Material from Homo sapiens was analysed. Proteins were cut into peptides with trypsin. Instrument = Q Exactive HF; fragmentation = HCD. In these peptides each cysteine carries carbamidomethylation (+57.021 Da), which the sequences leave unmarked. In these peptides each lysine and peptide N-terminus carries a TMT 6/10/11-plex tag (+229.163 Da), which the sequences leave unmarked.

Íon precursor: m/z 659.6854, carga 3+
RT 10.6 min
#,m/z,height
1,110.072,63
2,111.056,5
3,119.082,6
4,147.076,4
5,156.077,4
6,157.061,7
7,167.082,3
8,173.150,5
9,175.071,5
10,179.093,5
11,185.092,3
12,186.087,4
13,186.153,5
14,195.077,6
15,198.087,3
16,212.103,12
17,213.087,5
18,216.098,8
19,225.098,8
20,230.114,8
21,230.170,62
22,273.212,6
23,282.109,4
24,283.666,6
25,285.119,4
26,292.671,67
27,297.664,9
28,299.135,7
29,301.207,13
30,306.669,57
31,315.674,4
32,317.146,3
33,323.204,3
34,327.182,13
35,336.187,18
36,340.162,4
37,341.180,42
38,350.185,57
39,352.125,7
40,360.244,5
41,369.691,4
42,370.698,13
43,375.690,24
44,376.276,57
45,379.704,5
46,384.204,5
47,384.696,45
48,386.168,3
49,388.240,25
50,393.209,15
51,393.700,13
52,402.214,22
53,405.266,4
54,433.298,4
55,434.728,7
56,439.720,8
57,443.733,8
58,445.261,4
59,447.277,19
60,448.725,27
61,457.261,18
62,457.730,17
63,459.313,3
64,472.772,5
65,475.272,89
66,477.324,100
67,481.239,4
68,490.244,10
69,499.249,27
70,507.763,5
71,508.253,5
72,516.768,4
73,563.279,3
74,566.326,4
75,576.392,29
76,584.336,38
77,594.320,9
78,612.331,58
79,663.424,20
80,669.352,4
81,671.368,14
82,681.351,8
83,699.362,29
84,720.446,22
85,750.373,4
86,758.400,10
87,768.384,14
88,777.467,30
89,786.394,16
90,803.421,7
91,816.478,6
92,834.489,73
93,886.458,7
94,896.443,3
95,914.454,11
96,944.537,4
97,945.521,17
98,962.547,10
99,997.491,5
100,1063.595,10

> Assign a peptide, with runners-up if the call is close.
ASSHSSQTQGGGSVTK (confidence 99%)

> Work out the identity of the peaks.
y1 +K 376.276, y2 +T 477.324, y3 +V 576.392, y4 +S 663.424, y5 +G 720.446, y6 +G 777.467, y7 +G 834.489, y8 +Q 962.547, y9 +T 1063.595, b1 +A 301.207, b2 +S 388.240, b3 +S 475.272, b4 +H 612.331, b4++ 306.669, b5 +S 699.362, b5++ 350.185, b6 +S 786.394, b6++ 393.700, b7 +Q 914.454, b7++ 457.730, b8++ +T 508.253, y2-H2O 459.313, y7-H2O 816.478, y8-H2O 944.537, y8-NH3 945.521, y8-H2O++ 472.772, b3-H2O 457.261, b4-H2O 594.320, b4-H2O++ 297.664, b5-H2O 681.351, b5-H2O++ 341.180, b6-H2O 768.384, b6-H2O++ 384.696, b7-H2O 896.443, b7-H2O++ 448.725, b8-H2O 997.491, b8-H2O++ 499.249, b9-H2O++ 563.279, a1 273.212, a2 360.244, a3 447.277, a4 584.336, a5 671.368, a6 758.400, a7 886.458, int SS-CO 147.076, int SS-H2O 157.061, int SS 175.071, int QG 186.087, int SQ-H2O 198.087, int QT-H2O 212.103, int SQ 216.098, int SH 225.098, int QT 230.114, int SQT-H2O 299.135, int SQT 317.146, H immonium 110.072, whole tag 230.170